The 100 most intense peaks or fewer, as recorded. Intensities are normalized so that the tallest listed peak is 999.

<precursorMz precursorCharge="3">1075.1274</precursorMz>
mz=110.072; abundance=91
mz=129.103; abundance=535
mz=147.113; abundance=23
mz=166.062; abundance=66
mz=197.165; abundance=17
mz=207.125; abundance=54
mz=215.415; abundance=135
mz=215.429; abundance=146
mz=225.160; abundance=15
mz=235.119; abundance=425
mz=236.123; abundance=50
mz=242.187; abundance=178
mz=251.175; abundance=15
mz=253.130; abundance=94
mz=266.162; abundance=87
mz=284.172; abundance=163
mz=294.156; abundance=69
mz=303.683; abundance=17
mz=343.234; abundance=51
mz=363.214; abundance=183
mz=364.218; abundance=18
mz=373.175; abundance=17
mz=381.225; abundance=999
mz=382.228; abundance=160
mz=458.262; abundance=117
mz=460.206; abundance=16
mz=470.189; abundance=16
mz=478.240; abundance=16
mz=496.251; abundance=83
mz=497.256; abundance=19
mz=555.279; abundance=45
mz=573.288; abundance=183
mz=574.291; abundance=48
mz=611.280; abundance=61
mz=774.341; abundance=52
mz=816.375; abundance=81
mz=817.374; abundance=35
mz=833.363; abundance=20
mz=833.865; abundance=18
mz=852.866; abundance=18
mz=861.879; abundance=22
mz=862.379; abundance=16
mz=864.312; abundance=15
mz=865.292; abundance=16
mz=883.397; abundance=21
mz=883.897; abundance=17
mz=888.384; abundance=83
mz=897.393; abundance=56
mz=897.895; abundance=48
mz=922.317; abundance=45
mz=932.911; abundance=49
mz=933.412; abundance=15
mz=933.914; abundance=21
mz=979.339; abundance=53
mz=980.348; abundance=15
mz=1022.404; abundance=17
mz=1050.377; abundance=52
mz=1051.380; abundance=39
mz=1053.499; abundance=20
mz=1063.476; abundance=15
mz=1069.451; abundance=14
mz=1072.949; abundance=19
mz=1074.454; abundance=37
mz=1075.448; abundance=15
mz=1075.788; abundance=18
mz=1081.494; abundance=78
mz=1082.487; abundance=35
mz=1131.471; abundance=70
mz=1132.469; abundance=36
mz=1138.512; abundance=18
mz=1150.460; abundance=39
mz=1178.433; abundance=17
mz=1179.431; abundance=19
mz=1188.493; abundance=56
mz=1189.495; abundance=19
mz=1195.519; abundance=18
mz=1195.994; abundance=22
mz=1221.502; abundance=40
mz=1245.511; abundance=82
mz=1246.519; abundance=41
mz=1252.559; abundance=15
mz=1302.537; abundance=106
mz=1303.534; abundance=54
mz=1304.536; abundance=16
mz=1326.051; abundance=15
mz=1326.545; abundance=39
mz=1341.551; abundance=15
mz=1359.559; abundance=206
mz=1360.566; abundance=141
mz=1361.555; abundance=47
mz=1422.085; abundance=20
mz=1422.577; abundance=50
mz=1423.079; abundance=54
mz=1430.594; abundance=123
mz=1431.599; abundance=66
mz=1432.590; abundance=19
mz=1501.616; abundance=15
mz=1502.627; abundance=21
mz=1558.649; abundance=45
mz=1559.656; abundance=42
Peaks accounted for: 110.072: imm. H | 129.103: y1-H2O+ | 147.113: y1+ | 207.125: internal-PH-CO | 225.160: b2-NH3+ | 235.119: internal-PH | 236.123: internal-PH M+1 | 242.187: b2+ | 266.162: y2-H2O+ | 284.172: y2+ | 343.234: b3+ | 363.214: y3-H2O+ | 364.218: y3-H2O+ M+1 | 381.225: y3+ | 382.228: y3+ M+1 | 458.262: b4+ | 460.206: internal-KTDN(deam) | 478.240: y4-H2O+ | 496.251: y4+ | 497.256: y4+ M+1 | 555.279: b5-H2O+ | 573.288: b5+ | 574.291: b5+ M+1 | 611.280: y5+ | 774.341: y6+ | 816.375: b8+ | 817.374: b8+ M+1 | 833.363: b20++ | 833.865: b20++ M+1 | 852.866: b21-H2O++ | 861.879: b21++ | 862.379: b21++ M+1 | 888.384: y7+ | 897.393: b22++ | 897.895: b22++ M+1 | 932.911: b23++ | 933.412: b23++ M+1 | 933.914: b23++ M+2 | 1053.499: a10+ | 1063.476: b10-H2O+ | 1069.451: parent-NH3+++ | 1081.494: b10+ | 1131.471: y10+ | 1132.469: y10+ M+1 | 1138.512: b11+ | 1188.493: y11+ | 1189.495: y11+ M+1 | 1195.994: y29-NH3++ | 1245.511: y12+ | 1246.519: y12+ M+1 | 1252.559: b13+ | 1302.537: y13+ | 1303.534: y13+ M+1 | 1304.536: y13+ M+2 | 1326.051: y32++ | 1326.545: y32++ M+1 | 1341.551: y14-H2O+ | 1359.559: y14+ | 1360.566: y14+ M+1 | 1422.085: b34++ | 1422.577: b34++ M+1 | 1423.079: b34++ M+2 | 1430.594: y15+ | 1431.599: y15+ M+1 | 1432.590: y15+ M+2 | 1501.616: y16+ | 1502.627: y16+ M+1 | 1558.649: y17+ | 1559.656: y17+ M+1
Interpretation: LKTDN(deam)AGDQHGGGGGGGGGAGAAGGGGGGENYDDPHK, 99%
Modified residues: deamidation on N5; Formula: C128H191N45O54; Calculated monoisotopic mass: 3222.3583 Da; Intensity explained: 83%; Bond coverage: 23 of 36; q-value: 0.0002; From protein: Heterogeneous nuclear ribonucleoprotein L (HNRNPL, P14866); Location: 61-97; Observed mass: 3222.360 Da; Residues the ladder does not order: L1-K2, A6-D8, Q9-H10, G14-A20, G28-E30

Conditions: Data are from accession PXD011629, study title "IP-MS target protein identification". Conditions of this sample: material: SDS-PAGE gel band of immunoprecipitate; treatment: immunoprecipitation with monoclonal antibody; extract: antibody pull-down, in-gel digest. Protease: trypsin. MS/MS fragmentation: HCD.